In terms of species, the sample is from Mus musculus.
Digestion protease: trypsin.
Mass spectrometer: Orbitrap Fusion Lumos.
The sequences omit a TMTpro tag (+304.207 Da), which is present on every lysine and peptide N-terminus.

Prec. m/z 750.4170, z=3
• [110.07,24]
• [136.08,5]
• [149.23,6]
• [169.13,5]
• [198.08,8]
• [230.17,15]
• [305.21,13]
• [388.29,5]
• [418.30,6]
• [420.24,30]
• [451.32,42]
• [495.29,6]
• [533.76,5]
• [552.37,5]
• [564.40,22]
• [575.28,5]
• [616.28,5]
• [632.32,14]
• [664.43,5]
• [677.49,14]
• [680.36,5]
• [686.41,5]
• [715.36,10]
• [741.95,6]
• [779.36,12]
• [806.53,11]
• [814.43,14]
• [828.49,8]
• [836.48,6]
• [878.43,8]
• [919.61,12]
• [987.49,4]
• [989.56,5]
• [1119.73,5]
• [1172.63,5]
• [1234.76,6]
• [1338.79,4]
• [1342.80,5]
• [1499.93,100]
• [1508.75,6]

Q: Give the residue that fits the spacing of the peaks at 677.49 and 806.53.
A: The distance between the peaks is 129.04, which fits the residue mass of glutamate (E), 129.04.

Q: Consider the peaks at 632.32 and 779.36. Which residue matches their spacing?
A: The observed gap, 147.04, agrees with the residue mass of methionine (M) with oxidation, 147.04.

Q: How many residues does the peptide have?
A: 14 residues long.

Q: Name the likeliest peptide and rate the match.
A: DPDM[Oxidation]VHN[Deamidated]TVLELIK (prob. 98%)

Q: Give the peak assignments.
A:
110.07 → immonium H
305.21 → tag ion
420.24 → b1
451.32 → y1
564.40 → y2
616.28 → b8^2
632.32 → b3
677.49 → y3
686.41 → y9^2
715.36 → b4-CH4SO
779.36 → b4
806.53 → y4
814.43 → b5-CH4SO
878.43 → b5
919.61 → y5
1119.73 → y7
1234.76 → y8
1508.75 → b11-CH4SO

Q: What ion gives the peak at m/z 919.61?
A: mz=919.61; ion=y5; description=the last 5 residues (LELIK), charge 1+

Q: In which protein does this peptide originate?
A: 2,4-dienoyl-CoA reductase [(3E)-enoyl-CoA-producing], mitochondrial (Decr1, Q9CQ62), residues 120 to 133.

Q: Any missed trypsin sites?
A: Count: 0.